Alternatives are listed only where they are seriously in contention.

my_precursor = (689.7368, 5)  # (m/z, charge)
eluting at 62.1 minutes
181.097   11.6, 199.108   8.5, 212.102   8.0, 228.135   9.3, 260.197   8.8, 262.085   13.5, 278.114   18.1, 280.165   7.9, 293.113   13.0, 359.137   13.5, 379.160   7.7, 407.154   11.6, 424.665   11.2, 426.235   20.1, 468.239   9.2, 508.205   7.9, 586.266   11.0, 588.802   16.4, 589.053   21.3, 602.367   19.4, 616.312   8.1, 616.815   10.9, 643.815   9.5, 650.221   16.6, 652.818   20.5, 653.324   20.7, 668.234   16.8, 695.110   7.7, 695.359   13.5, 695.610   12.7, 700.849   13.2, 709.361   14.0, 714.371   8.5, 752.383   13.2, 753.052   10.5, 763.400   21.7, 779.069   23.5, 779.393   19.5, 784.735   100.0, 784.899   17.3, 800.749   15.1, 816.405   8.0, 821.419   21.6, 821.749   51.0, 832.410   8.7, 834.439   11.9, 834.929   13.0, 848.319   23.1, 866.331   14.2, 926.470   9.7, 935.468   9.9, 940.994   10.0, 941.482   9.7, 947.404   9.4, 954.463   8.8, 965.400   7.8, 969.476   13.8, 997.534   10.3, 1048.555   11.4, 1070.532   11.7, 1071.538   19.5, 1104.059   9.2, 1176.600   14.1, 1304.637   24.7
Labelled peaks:
mz,ion
260.20,y2
602.37,y5
832.41,y7
969.48,y8
1070.53,y9
1304.64,y11
652.82,y11++
709.36,y12++
834.44,y14++
940.99,y16++
997.53,y17++
714.37,y18+++
752.38,y19+++
1176.60,y20++
784.74,y20+++
926.47,y24+++
278.11,b3
407.15,b4
508.21,b5
668.23,b6
866.33,b8
965.40,b9
643.82,y11-H2O++
700.85,y12-NH3++
650.22,b6-H2O
848.32,b8-H2O
947.40,b9-H2O
379.16,a4
181.10,int PT-H2O
199.11,int PT
212.10,int PN
228.14,int VQ
262.09,int TC(cam)
293.11,int YE
359.14,int TC(cam)P
426.24,int PTVQ
586.27,int PNM(ox)LN
653.32,y11++ M+1
Sequence: GGYETC(cam)PTVQPNM(ox)LNVHLLPHTHDDVGWLK
Match probability: 99%
Formula: C152H230N42O46S2; Monoisotopic mass: 3443.6391 Da; Precursor mass error: +2.5 ppm; Intensity explained: 60%; Protein: Lysosomal alpha-mannosidase (MAN2B1, O00754); Residues: 50-79; Residues whose order the peaks leave open: G1-Y3, P7-T8, N15-V16, H17-L18, P20-H21, V26-W28, L29-K30

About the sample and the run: The sample material stems from Homo sapiens. Sample details: material: exosomes (extracellular vesicles) from AML blasts; clinical group: acute myeloid leukemia; method: LC-MS/MS, Q Exactive. Fragmentation technique: HCD.